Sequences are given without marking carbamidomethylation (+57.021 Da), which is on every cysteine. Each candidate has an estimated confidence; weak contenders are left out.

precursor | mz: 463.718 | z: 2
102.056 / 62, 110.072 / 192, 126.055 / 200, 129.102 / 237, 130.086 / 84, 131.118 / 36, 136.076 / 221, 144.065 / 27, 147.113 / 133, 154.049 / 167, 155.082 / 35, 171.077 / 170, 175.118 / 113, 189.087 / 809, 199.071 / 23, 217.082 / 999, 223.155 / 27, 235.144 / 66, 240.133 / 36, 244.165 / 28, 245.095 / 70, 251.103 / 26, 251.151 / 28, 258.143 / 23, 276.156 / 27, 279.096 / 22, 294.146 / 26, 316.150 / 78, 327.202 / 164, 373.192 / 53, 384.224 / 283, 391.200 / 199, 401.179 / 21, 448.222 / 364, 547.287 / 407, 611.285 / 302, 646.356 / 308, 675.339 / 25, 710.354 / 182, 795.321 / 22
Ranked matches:
  SEVYGPM(ox)K | 0.99
Formula: C40H63N9O14S; Calculated monoisotopic mass: 925.4215 Da; Organism: Homo sapiens; Order taken from the database: S1-E2
Explained peaks: y1 at 147.113; y2 at 294.146; y3 at 391.200; y4 at 448.222; y5 at 611.285; y6 at 710.354; b2 at 217.082; b3 at 316.150; y1-H2O at 129.102; y1-NH3 at 130.086; y3-CH4SO at 327.202; y3-H2O at 373.192; y4-CH4SO at 384.224; y5-CH4SO at 547.287; y6-CH4SO at 646.356; b2-H2O at 199.071; a2 at 189.087; internal-GP at 155.082; internal-PM(ox) at 245.095; immonium E at 102.056; immonium Y at 136.076

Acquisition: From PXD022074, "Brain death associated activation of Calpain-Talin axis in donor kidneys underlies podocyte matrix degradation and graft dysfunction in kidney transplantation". Sample: Homo sapiens. Conditions of this sample: run type: fraction series; material: kidney cortex biopsy, pooled; fraction: gel slice 06. Digested with trypsin. Instrument = Q Exactive HF.